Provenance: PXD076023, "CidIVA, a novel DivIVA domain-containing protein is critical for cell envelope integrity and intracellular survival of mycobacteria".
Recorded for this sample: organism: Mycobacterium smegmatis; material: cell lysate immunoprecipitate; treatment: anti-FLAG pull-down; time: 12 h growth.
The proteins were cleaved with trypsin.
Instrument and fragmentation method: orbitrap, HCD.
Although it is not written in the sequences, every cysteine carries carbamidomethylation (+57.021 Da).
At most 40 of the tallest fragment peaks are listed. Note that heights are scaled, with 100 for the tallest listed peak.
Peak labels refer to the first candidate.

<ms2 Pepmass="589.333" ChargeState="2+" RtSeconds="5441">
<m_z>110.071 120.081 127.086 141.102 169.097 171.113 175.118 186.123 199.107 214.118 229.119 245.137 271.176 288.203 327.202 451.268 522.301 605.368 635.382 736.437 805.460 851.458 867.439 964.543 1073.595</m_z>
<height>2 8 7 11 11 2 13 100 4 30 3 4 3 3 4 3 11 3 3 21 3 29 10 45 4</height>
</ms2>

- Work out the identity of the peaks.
  175.118 [y1 +R] | 288.203 [y2 +L] | 451.268 [y3 +Y] | 522.301 [y4 +A] | 635.382 [y5 +L] | 736.437 [y6 +T] | 851.458 [y7 +D] | 964.543 [y8 +L] | 214.118 [b2 +NV] | 327.202 [b3 +L] | 271.176 [y2-NH3] | 186.123 [a2] | 229.119 [int. LD]

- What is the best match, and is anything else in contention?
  {"NVLDTLAYLR": "very high"}

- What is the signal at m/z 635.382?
  That's y5 at m/z 635.382, in other words the last 5 residues (LAYLR), charge 1+.

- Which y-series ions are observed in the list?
  y1, y2, y3, y4, y5, y6, y7 and y8.

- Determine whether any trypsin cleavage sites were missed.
  None were missed.